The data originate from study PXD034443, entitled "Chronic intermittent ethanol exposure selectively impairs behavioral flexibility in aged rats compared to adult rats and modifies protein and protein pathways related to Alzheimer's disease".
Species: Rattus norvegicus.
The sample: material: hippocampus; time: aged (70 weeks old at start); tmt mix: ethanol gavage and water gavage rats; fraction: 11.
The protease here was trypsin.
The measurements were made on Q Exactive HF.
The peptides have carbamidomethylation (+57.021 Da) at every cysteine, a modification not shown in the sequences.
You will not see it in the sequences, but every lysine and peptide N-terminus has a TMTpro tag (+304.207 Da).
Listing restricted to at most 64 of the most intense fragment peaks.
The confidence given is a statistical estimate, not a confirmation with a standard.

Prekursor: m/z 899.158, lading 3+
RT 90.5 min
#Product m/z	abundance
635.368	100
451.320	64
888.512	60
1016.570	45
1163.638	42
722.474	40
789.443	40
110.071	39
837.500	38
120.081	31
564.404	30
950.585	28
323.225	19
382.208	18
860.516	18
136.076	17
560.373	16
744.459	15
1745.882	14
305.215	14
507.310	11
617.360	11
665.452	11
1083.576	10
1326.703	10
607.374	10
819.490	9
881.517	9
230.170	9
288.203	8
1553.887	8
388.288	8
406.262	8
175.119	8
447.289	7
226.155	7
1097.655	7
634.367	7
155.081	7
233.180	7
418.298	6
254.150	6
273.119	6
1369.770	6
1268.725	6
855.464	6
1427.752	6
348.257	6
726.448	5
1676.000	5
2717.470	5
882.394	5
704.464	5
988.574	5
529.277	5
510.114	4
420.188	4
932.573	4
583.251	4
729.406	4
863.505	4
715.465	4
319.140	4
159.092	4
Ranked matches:
* TTQPGVQFYTGNFLDGTLK [99%]
Formula: C111[13C]14H193N25[15N]4O36
Monoisotopic mass: 2694.4514 Da
Bond coverage: 16 of 18
Organism: Rattus norvegicus
Neutral mass: 2694.452 Da
Assigned peaks: immonium F (120.081), immonium Y (136.076), internal PG (155.081), internal PGV (254.150), internal TGN (273.119), whole tag (305.215), internal GNF (319.140), internal QPGV (382.208), b1 (406.262), internal TGNF (420.188), y1 (451.320), b2 (507.310), internal PGVQF (529.277), y2 (564.404), a3 (607.374), b3-H2O (617.360), b3 (635.368), y3 (665.452), y4-H2O (704.464), y4 (722.474), b5 (789.443), y5-H2O (819.490), y5 (837.500), a6 (860.516), b6 (888.512), y6-H2O (932.573), y6 (950.585), a7 (988.574), b7 (1016.570), y7 (1097.655), b8 (1163.638), y9 (1268.725), b9 (1326.703), y10 (1369.770), b10 (1427.752), b13 (1745.882)